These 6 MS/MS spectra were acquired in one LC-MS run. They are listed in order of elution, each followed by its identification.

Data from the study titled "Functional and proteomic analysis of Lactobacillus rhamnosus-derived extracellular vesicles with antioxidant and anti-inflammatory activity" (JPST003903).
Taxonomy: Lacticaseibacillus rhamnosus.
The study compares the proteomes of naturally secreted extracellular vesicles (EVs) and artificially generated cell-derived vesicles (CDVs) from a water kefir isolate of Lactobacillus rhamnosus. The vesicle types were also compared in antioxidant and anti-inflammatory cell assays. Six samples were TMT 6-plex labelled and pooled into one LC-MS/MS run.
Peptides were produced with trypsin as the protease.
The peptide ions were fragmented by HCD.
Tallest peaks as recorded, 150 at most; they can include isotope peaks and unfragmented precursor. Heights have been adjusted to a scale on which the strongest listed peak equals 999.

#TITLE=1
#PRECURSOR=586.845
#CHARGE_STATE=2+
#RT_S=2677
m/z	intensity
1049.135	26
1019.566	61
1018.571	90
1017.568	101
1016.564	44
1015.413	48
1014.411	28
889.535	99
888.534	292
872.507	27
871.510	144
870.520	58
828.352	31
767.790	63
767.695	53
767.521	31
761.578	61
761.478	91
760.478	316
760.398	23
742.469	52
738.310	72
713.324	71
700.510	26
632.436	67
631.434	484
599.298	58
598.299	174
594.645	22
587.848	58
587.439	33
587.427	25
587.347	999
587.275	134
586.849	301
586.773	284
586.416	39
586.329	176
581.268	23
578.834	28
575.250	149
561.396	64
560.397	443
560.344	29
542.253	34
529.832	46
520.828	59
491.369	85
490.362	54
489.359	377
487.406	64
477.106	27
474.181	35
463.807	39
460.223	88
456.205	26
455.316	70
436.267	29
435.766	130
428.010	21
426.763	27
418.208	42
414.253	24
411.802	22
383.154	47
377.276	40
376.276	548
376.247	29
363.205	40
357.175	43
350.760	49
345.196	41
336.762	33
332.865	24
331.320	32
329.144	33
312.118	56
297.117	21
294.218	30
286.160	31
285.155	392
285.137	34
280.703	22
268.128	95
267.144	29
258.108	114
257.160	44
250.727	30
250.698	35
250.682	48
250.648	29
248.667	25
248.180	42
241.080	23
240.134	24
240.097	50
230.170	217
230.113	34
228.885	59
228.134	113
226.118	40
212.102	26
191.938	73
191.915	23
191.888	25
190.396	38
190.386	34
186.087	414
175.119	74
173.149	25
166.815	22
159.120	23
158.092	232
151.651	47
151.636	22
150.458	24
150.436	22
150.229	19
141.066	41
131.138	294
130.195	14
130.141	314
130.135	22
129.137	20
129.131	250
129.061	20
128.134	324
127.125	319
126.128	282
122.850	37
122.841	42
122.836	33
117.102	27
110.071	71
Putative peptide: NAVQEAAIK[+229.1629] 99%
Mods: a TMT 6/10/11-plex tag on K9; Formula: C48[13C]4H90N13[15N]O16; Species: Lacticaseibacillus rhamnosus; Stretches of unproven order: N1-A2
Assignments:
376.276  y1
631.434  y4
560.397  y3
186.087  b2
285.155  b3
489.359  y2
128.134  reporter ion
127.125  reporter ion
760.478  y5
130.141  reporter ion
586.849  precursor^2+
131.138  reporter ion
888.534  y6
126.128  reporter ion
129.131  reporter ion
158.092  a2
230.170  whole tag
871.510  y6-NH3
435.766  y6-H2O^2+
258.108  int QE
228.134  int VQ
889.535  y6 13C
268.128  b3-NH3
761.478  y5 13C
632.436  y4 13C
561.396  y3 13C
870.520  y6-H2O
490.362  y2 13C
742.469  y5-H2O
240.097  int QE-H2O
257.160  a3
357.175  int VQE
377.276  y1 13C
230.113  int QE-CO
542.253  b5
329.144  int QEA
286.160  b3 13C
436.267  y6-H2O^2+ 13C
267.144  b3-H2O
872.507  y6-NH3 13C
130.135  reporter ion
129.137  reporter ion

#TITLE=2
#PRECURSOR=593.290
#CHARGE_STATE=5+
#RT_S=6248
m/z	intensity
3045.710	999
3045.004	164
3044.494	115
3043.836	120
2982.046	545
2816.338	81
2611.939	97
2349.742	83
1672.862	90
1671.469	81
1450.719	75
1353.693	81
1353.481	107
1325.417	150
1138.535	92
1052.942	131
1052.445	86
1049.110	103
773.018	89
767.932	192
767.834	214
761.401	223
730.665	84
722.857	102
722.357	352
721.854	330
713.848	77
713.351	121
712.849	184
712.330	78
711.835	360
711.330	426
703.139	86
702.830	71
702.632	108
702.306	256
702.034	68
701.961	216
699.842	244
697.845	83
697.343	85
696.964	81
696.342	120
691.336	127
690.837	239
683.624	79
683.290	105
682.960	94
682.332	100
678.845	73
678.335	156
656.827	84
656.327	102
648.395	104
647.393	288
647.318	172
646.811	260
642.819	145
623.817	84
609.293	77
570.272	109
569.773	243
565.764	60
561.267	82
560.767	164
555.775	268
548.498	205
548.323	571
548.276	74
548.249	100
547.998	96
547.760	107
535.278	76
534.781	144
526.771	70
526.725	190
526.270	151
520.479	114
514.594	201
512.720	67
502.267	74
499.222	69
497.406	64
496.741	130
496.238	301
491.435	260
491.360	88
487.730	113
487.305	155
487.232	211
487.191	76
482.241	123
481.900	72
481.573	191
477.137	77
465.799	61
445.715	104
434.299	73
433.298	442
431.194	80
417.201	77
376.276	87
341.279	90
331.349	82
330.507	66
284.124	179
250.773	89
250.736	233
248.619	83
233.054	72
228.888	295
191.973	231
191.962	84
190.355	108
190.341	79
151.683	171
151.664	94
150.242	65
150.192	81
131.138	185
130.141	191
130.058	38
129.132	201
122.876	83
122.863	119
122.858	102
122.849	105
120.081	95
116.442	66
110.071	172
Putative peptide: [+229.1629]-YDSTHGTFPGEVSATDNGIVVDGK[+229.1629] with a calcium ion in place of two protons (+37.947 Da) (unlocalised) 90%
Species: Lacticaseibacillus rhamnosus
Assignments:
548.323  y3
433.298  y2
711.330  b11^2+
711.835  b11^2+ 13C
722.357  y12^2+ 13C
721.854  y12^2+
496.238  b7^2+
647.393  y4
646.811  b10^2+
569.773  b8^2+
487.232  b7-H2O^2+
129.132  reporter ion
130.141  reporter ion
131.138  reporter ion
712.849  y12-H2O^2+
284.124  int PGE
110.071  H immonium
647.318  b10^2+ 13C
560.767  b8-H2O^2+
678.335  y11^2+
642.819  y10^2+
1052.942  b18^2+ 13C
496.741  b7^2+ 13C
713.351  y12-H2O^2+ 13C
696.342  b4
487.730  b7-H2O^2+ 13C
570.272  b8^2+ 13C
445.715  b6^2+
648.395  y4 13C
722.857  y12^2+ 13C2
120.081  F immonium
1138.535  b8
376.276  y1
1052.445  b18^2+
697.343  b4 13C
561.267  b8-H2O^2+ 13C
431.194  int FPGE
712.330  b11^2+ 13C2
609.293  b9-H2O^2+
713.848  y12-H2O^2+ 13C2
417.201  b5^2+
434.299  y2 13C

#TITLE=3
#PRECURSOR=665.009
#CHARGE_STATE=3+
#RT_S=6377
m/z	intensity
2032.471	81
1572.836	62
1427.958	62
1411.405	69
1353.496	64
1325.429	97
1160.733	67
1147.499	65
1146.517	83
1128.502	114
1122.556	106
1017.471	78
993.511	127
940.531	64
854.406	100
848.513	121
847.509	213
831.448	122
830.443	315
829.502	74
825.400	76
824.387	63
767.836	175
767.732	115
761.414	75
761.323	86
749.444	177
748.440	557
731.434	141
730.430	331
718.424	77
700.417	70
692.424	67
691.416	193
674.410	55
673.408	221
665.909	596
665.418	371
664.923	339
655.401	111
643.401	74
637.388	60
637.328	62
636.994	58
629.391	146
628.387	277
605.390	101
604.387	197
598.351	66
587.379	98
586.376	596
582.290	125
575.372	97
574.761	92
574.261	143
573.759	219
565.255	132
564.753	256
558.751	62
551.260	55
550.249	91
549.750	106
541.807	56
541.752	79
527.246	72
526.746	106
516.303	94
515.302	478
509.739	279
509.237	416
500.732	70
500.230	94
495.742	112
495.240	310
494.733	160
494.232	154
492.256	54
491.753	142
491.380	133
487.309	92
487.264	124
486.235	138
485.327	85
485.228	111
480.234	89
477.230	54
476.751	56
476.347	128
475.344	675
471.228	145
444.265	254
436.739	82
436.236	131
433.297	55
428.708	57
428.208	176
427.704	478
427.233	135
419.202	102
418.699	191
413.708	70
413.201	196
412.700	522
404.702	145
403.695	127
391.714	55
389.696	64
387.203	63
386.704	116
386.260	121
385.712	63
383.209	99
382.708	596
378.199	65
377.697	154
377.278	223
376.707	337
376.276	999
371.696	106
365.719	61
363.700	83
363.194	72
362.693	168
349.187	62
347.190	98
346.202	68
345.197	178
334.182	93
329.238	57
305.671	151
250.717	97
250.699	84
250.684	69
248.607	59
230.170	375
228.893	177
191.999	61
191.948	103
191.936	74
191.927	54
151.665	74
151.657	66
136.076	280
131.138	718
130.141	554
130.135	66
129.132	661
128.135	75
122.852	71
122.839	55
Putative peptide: [+229.1629]-DVALSDYEVGSEVK[+229.1629] with an aluminium ion in place of three protons (+23.958 Da) (unlocalised) 90%
Species: Lacticaseibacillus rhamnosus
Assignments:
376.276  y1
131.138  reporter ion
475.344  y2
129.132  reporter ion
586.376  y3-H2O
748.440  y5
130.141  reporter ion
515.302  b3
230.170  whole tag
730.430  y5-H2O
136.076  Y immonium
628.387  b4
444.265  b2
377.278  y1 13C
673.408  y4-H2O
847.509  y6
604.387  y3
691.416  y4
345.197  b1
749.444  y5 13C
629.391  b4 13C
731.434  y5-H2O 13C
476.347  y2 13C
848.513  y6 13C
1128.502  b8-H2O
605.390  y3 13C
854.406  b6
587.379  y3-H2O 13C
516.303  b3 13C
487.309  a3
1146.517  b8
1017.471  b7
128.135  reporter ion
829.502  y6-H2O
346.202  b1 13C
692.424  y4 13C
130.135  reporter ion
365.719  y5-H2O^2+
674.410  y4-H2O 13C

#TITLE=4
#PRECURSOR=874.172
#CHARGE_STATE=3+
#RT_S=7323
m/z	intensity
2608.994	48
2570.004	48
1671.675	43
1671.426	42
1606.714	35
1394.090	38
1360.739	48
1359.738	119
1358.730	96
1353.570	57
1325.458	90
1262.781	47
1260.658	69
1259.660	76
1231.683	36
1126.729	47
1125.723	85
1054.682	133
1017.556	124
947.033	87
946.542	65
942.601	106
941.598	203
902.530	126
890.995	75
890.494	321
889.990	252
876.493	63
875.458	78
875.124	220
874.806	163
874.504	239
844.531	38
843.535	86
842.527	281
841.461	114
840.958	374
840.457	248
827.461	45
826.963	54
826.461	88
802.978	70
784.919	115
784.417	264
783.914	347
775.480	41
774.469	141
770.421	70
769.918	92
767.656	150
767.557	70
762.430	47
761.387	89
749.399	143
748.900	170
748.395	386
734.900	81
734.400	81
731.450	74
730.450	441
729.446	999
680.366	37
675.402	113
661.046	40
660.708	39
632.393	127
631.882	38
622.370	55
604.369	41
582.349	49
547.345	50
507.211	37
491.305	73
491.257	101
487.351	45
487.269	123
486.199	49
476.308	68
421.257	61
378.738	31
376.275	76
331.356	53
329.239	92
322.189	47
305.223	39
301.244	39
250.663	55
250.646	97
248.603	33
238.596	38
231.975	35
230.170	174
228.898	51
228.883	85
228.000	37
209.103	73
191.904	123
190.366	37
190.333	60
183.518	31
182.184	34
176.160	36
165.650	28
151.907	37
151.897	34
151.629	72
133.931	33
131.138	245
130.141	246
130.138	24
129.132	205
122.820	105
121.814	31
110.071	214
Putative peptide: [+229.1629]-VFAGAVQN[+0.9840]GGQVHAIVLPGGAAK[+229.1629] 98%
Mods: a TMT 6/10/11-plex tag on the N-terminus, deamidation on N8 and a TMT 6/10/11-plex tag on K23; Formula: C113[13C]8H196N30[15N]2O32; Species: Lacticaseibacillus rhamnosus; Stretches of unproven order: G9-Q11, G19-A22
Assignments:
729.446  y6
730.450  y6 13C
748.395  b13^2+
840.958  b15^2+ 13C
783.914  b14^2+
890.494  b16^2+ 13C
842.527  y7
784.417  b14^2+ 13C
889.990  b16^2+
840.457  b15^2+
130.141  reporter ion
131.138  reporter ion
110.071  H immonium
129.132  reporter ion
941.598  y8
230.170  whole tag
748.900  b13^2+ 13C
749.399  b13^2+ 13C2
774.469  b6
1054.682  y9
632.393  y5
902.530  b7
1017.556  b8
1359.738  b12 13C
784.919  b14^2+ 13C2
841.461  b15^2+ 13C2
675.402  b5
942.601  y8 13C
1358.730  b12
329.239  b1
843.535  y7 13C
1125.723  y10
376.275  y1
1259.660  b11
890.995  b16^2+ 13C2
731.450  y6 13C2
209.103  int HA
1260.658  b11 13C
476.308  b2
946.542  b17^2+
421.257  int VHAI
547.345  b3
1360.739  b12 13C2
322.189  int HAI
1126.729  y10 13C
1262.781  y11
604.369  b4
301.244  a1
844.531  y7 13C2
130.138  reporter ion

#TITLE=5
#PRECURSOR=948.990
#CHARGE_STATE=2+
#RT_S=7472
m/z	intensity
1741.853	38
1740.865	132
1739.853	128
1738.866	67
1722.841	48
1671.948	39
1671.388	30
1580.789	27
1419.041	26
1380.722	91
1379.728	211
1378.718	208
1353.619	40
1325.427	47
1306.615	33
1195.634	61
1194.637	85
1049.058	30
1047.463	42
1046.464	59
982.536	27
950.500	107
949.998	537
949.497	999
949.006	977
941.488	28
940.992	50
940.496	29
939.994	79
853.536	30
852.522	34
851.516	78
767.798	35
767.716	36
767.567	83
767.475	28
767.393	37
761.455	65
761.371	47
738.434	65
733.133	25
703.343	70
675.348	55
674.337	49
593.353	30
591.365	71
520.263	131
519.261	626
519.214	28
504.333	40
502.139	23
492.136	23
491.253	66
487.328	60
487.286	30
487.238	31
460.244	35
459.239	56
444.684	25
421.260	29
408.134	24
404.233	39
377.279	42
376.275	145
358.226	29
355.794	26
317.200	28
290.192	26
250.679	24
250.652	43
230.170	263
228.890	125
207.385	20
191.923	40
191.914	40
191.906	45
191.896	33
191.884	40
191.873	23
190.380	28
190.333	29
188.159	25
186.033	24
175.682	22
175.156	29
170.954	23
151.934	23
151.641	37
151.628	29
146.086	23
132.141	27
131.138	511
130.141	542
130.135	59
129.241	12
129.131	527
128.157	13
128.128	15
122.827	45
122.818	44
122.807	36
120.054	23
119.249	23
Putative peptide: [+229.1629]-SSDPSPMDLFSQK[+229.1629] 99%
Mods: a TMT 6/10/11-plex tag on the N-terminus and a TMT 6/10/11-plex tag on K13; Formula: C77[13C]8H135N17[15N]2O27S; Termini: one end was not made by the enzyme; Stretches of unproven order: P4-S5, P6-D8
Assignments:
519.261  b3
130.141  reporter ion
129.131  reporter ion
131.138  reporter ion
230.170  whole tag
1379.728  y10 13C
1378.718  y10
376.275  y1
520.263  b3 13C
1380.722  y10 13C2
1194.637  y8
851.516  y5
591.365  y3
703.343  b5
738.434  y4
1195.634  y8 13C
130.135  reporter ion
1046.464  b8
675.348  a5
1047.463  b8 13C
377.279  y1 13C
504.333  y2
404.233  b2
852.522  y5 13C
1306.615  b10
317.200  b1
132.141  reporter ion 13C
1580.789  y12
128.128  reporter ion

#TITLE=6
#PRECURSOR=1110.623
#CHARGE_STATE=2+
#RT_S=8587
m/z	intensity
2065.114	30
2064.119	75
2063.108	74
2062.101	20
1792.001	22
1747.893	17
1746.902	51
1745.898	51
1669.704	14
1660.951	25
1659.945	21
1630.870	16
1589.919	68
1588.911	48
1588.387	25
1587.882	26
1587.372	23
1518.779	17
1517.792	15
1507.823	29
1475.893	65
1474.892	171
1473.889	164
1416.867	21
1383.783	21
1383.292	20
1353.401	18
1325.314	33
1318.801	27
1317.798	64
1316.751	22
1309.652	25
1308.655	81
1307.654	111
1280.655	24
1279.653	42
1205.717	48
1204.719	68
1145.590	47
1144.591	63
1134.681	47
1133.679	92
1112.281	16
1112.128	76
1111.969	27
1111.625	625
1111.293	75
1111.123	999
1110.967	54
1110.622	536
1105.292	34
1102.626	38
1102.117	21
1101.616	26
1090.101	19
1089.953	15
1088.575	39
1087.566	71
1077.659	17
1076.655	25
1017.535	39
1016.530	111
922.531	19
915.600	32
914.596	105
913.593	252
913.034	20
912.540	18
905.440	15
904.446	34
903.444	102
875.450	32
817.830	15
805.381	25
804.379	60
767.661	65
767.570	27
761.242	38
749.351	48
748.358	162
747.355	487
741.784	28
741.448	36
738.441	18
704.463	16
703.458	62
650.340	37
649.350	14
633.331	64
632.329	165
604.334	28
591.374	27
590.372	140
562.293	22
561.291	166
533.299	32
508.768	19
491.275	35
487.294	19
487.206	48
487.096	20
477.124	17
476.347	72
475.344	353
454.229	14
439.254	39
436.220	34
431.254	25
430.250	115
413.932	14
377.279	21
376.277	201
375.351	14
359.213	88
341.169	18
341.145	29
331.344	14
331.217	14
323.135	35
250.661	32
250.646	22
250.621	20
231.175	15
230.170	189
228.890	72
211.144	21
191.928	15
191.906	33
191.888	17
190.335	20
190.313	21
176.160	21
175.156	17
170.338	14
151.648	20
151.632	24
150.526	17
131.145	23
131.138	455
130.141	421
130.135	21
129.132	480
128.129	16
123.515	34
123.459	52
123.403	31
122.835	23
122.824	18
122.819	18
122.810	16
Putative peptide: [+229.1629]-EAMAN[+0.9840]GVLAGYPLIDVK[+229.1629] 99%
Mods: a TMT 6/10/11-plex tag on the N-terminus, deamidation on N5 and a TMT 6/10/11-plex tag on K17; Formula: C95[13C]8H168N20[15N]2O29S; Species: Lacticaseibacillus rhamnosus; Stretches of unproven order: P12-L13
Assignments:
1111.123  precursor^2+ 13C
1111.625  precursor^2+ 13C2
1110.622  precursor^2+
747.355  b5
129.132  reporter ion
131.138  reporter ion
130.141  reporter ion
475.344  y2
913.593  y6
376.277  y1
230.170  whole tag
1474.892  y12 13C
561.291  b3
632.329  b4
1473.889  y12
748.358  b5 13C
590.372  y3
430.250  b2
1016.530  b8
1307.654  b11
914.596  y6 13C
903.444  b7
1133.679  y8
359.213  b1
1308.655  b11 13C
1112.128  precursor^2+ 13C3
476.347  y2 13C
1087.566  b9
1589.919  y13 13C
1204.719  y9
1475.893  y12 13C2
633.331  b4 13C
1317.798  y10
1144.591  b10
703.458  y4
804.379  b6
1745.898  b15
1746.902  b15 13C
1588.911  y13
1205.717  y9 13C
1145.590  b10 13C
1134.681  y8 13C
1279.653  a11
1017.535  b8 13C
439.254  int PLID
1088.575  b9 13C
1102.626  precursor-H2O^2+ 13C2
904.446  b7 13C
875.450  a7
915.600  y6 13C2
533.299  a3
604.334  a4
591.374  y3 13C
1318.801  y10 13C
1101.616  precursor-H2O^2+
805.381  b6 13C
1660.951  y14 13C
1076.655  y7
1309.652  b11 13C2
431.254  b2 13C
1280.655  a11 13C
131.145  reporter ion
562.293  b3 13C
211.144  int PL
1416.867  y11
1102.117  precursor-H2O^2+ 13C
130.135  reporter ion
1659.945  y14
377.279  y1 13C
487.294  int YPLI
1077.659  y7 13C
1747.893  b15 13C2
128.129  reporter ion
704.463  y4 13C
1630.870  b14
231.175  whole tag 13C
1517.792  b13
331.217  a1